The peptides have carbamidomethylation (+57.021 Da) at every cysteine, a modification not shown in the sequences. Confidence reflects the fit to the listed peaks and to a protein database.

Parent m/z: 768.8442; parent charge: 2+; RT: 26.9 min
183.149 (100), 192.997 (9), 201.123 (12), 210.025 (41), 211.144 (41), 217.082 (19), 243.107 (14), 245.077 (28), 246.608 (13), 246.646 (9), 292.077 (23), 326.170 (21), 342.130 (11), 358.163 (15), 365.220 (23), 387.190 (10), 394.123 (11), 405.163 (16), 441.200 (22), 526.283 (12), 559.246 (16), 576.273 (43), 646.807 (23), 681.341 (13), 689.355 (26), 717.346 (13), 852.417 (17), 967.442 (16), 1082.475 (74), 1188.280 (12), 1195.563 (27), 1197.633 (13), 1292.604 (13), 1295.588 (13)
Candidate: DEPIDDYINNNSK
Est. probability: 99%
Next best: none
PTMs: none; Mass error: -0.1 ppm; Intensity explained: 68%; Bonds covered: 7 of 12; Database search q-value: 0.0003; Order not shown by the fragments: D1-E2, N9-K13
Peak assignments: [(183.149, "PI-28 internal"), (211.144, "PI internal"), (217.082, "a2"), (245.077, "b2"), (326.170, "PID internal"), (342.130, "b3"), (394.123, "DDY internal"), (441.200, "PIDD internal"), (559.246, "y5-17"), (576.273, "y5"), (646.807, "y11^2"), (689.355, "y6"), (717.346, "PIDDYI internal"), (852.417, "y7"), (967.442, "y8"), (1082.475, "y9"), (1195.563, "y10"), (1292.604, "y11")]

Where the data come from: The enzyme used for digestion was trypsin. Dissociation method: HCD.